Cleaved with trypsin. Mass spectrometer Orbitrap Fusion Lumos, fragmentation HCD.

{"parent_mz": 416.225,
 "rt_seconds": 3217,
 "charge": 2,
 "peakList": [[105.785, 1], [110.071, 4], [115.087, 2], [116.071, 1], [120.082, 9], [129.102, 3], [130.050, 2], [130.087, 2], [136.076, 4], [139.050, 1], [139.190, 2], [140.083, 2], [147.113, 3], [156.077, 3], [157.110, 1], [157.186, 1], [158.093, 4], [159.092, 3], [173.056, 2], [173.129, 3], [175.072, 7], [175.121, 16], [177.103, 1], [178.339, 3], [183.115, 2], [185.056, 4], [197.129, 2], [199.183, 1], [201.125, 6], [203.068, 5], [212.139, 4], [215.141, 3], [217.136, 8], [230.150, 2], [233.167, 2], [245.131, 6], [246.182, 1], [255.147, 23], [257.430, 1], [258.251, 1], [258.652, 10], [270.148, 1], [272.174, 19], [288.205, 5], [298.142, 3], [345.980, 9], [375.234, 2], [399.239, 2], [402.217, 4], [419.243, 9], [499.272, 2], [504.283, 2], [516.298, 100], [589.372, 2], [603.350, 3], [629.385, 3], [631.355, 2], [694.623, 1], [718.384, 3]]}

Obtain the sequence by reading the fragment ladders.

The precursor has m/z 416.225 and charge 2+, which gives a neutral mass of 830.435 Da.

Start at 19.018 (water plus a proton) and follow the y series from the C-terminus:
y1 175.121: +156.103 = R
y2 272.174: +97.053 = P
y3 419.243: +147.069 = F
y4 516.298: +97.055 = P
y5 629.385: +113.087 = L/I
Spacing between the final y ion and MH+: 202.06 = a gap consistent with A + M, or D + S

Partial sequence: {202.06}LPFPR. Mass does not tell L from I, so L stands for either.

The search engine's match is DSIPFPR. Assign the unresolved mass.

202.06 = DS (calculated 202.059)
Total: 830.429 Da calculated, 830.435 Da from the precursor.

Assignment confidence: 0.99
Ions assigned: 120.082 is immonium F; 157.110 is y1-H2O+; 158.093 is y1-NH3+; 173.129 is int. SI-CO; 175.072 is a2+; 175.121 is y1+; 183.115 is int. SI-H2O; 185.056 is b2-H2O+; 201.125 is int. SI; 203.068 is b2+; 217.136 is int. PF-CO; 245.131 is int. PF; 255.147 is y2-NH3+; 258.652 is y4++; 272.174 is y2+; 298.142 is b3-H2O+; 402.217 is y3-NH3+; 419.243 is y3+; 499.272 is y4-NH3+; 516.298 is y4+; 629.385 is y5+